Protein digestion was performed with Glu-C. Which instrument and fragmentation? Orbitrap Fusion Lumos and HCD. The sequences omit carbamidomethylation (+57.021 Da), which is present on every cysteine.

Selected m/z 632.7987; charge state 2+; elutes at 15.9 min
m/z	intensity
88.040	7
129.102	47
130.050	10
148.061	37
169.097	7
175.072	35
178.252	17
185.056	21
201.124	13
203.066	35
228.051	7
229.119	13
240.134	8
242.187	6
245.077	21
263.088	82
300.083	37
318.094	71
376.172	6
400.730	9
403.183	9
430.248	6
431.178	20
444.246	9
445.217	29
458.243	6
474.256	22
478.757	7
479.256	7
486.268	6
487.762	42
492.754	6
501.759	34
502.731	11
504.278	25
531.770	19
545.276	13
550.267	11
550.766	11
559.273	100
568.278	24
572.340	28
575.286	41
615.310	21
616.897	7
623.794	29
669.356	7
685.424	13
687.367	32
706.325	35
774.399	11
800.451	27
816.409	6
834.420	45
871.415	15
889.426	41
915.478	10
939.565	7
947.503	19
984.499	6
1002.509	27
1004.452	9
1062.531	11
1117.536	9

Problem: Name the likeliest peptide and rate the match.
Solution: DSDLKKSDIDE
How sure: 99%

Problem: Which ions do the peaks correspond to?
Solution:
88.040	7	a1+
129.102	47	n/a
130.050	10	y1-H2O+
148.061	37	y1+
169.097	7	n/a
175.072	35	a2+
178.252	17	n/a
185.056	21	b2-H2O+
201.124	13	internal-DL-CO
203.066	35	b2+
228.051	7	n/a
229.119	13	internal-DL
240.134	8	n/a
242.187	6	internal-LK
245.077	21	y2-H2O+
263.088	82	y2+
300.083	37	b3-H2O+
318.094	71	b3+
376.172	6	y3+
400.730	9	n/a
403.183	9	a4+
430.248	6	n/a
431.178	20	b4+
444.246	9	internal-SDLK
445.217	29	b8++
458.243	6	n/a
474.256	22	y8++
478.757	7	n/a
479.256	7	n/a
486.268	6	n/a
487.762	42	n/a
492.754	6	b9-H2O++
501.759	34	b9++
502.731	11	n/a
504.278	25	n/a
531.770	19	y9++
545.276	13	n/a
550.267	11	b10-H2O++
550.766	11	b10-H2O++ isotope
559.273	100	b5+
568.278	24	n/a
572.340	28	n/a
575.286	41	y10++
615.310	21	n/a
616.897	7	n/a
623.794	29	precursor-H2O++
669.356	7	b6-H2O+
685.424	13	n/a
687.367	32	b6+
706.325	35	y6+
774.399	11	b7+
800.451	27	n/a
816.409	6	y7-H2O+
834.420	45	y7+
871.415	15	b8-H2O+
889.426	41	b8+
915.478	10	n/a
939.565	7	n/a
947.503	19	y8+
984.499	6	b9-H2O+
1002.509	27	b9+
1004.452	9	n/a
1062.531	11	y9+
1117.536	9	b10+

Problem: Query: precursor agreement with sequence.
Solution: The calculated m/z equals 632.7988; accordingly, the error equals -0.2 ppm.

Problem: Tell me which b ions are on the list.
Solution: b2, b3, b4, b5, b6, b7, b8, b9 and b10.